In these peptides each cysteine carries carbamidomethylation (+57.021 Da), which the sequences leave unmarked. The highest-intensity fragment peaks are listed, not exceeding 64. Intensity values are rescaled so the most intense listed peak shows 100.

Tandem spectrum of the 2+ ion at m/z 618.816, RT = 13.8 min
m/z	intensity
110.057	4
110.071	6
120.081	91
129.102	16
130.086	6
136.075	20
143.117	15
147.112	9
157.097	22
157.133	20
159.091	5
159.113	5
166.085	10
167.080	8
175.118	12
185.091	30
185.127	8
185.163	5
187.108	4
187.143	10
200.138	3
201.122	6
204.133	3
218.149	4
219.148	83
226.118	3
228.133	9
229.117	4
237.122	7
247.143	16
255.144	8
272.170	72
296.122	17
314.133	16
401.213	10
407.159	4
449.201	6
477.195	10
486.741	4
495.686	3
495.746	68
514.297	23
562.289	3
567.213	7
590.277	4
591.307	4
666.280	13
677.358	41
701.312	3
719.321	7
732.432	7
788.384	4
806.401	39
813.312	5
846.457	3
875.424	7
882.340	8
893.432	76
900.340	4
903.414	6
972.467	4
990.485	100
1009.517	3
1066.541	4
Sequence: FVPSEYLEPR, 99%
Mods: none
Formula: C58H85N13O17
Theoretical neutral mass: 1235.6186 Da
Intensity explained: 76%
Bond coverage: 8 of 9
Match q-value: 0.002
Source protein: Translocon-associated protein subunit alpha (ssr1, Q54R45)
Residues: 116-125
Protein's organism: Dictyostelium discoideum
Residues whose order the peaks leave open: F1-V2
Annotated peaks: 120.08 imm. F; 136.08 imm. Y; 157.10 PS-CO internal; 167.08 PS-H2O internal; 175.12 y1; 185.09 PS internal; 219.15 a2; 247.14 b2; 255.14 y2-NH3; 272.17 y2; 296.12 PSE-H2O internal; 314.13 PSE internal; 401.21 y3; 477.20 PSEY internal; 486.74 y8-H2O 2+; 495.75 y8 2+; 514.30 y4; 590.28 PSEYL internal; 677.36 y5; 719.32 PSEYLE internal; 788.38 y6-H2O; 806.40 y6; 875.42 y7-H2O; 893.43 y7; 972.47 y8-H2O; 990.49 y8

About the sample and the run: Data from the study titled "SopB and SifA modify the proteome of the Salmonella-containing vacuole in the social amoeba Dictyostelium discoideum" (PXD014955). Species listed for the study: Dictyostelium discoideum and Salmonella enterica subsp. enterica serovar Typhimurium str. 14028S. The sample: fraction: gel slice 7. The proteins were cleaved with trypsin. MS/MS on Q Exactive, fragmentation by HCD.